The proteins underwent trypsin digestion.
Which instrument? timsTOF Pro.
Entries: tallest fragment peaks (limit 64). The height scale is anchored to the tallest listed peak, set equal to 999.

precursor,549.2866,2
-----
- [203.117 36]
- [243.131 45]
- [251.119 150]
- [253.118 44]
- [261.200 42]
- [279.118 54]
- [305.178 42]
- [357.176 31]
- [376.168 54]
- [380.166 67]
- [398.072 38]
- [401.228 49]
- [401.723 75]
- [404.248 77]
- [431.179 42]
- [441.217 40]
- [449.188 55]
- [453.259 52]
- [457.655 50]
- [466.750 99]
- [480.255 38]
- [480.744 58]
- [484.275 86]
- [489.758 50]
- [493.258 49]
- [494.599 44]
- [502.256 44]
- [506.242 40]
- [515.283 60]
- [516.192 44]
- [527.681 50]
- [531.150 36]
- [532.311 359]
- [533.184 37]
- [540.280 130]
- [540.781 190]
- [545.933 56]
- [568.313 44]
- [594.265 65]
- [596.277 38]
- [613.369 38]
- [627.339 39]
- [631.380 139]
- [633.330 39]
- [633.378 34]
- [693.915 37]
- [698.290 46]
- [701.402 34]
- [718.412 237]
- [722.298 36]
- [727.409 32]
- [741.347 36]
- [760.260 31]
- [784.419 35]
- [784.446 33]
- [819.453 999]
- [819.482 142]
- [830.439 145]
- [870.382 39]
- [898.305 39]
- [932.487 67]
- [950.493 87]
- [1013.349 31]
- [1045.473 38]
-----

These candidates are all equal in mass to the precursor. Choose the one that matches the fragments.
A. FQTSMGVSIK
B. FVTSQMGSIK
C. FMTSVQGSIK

C, FMTSVQGSIK. A count of matched b and y ions gives 1 for A, 2 for B and 8 for C.

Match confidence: 99%
Annotated peaks:
819.453,y8
532.311,y5
718.412,y7
540.781,parent-17^2
251.119,a2
631.380,y6
540.280,parent-18^2
466.750,y9-18^2
950.493,y9
404.248,y4
401.723,y8-17^2
380.166,b3
932.487,y9-18
515.283,y5-17
449.188,b4-18
279.118,b2
401.228,y8-18^2
613.369,y6-18